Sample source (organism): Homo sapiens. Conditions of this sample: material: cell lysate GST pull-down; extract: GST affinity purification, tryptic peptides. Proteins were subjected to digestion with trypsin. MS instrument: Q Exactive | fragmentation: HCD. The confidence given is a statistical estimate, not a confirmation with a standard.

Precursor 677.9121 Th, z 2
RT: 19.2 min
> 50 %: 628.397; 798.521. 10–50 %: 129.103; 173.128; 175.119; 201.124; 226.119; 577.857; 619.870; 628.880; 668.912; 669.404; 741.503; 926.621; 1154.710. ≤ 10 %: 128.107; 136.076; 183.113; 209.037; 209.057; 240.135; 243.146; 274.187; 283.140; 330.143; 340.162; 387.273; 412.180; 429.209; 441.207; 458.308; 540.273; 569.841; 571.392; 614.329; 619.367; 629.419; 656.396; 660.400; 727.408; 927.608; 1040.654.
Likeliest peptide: VTGGNKGIGLAIVR, probability 99%
Mods: none | Calculated mass: 1353.8092 Da | Precursor mass error: +0.3 ppm | Share of listed intensity explained: 65% | Backbone bonds with an ion: 11 of 13 | Protein: Carbonyl reductase [NADPH] 1 (CBR1, P16152) | Peptide ends: one end was not made by the enzyme
Interpreted peaks:
173.128,a2+
175.119,y1+
183.113,b2-H2O+
201.124,b2+
240.135,b3-H2O+
243.146,NK internal
274.187,y2+
330.143,TGGN internal
387.273,y3+
412.180,b5-NH3+
429.209,b5+
458.308,y4+
540.273,b6-NH3+
571.392,y5+
577.857,y12++
614.329,b7+
619.367,y13-H2O++
619.870,y13-NH3++
668.912,precursor-H2O++
669.404,precursor-NH3++
727.408,b8+
741.503,y7+
798.521,y8+
926.621,y9+
1040.654,y10+
1154.710,y12+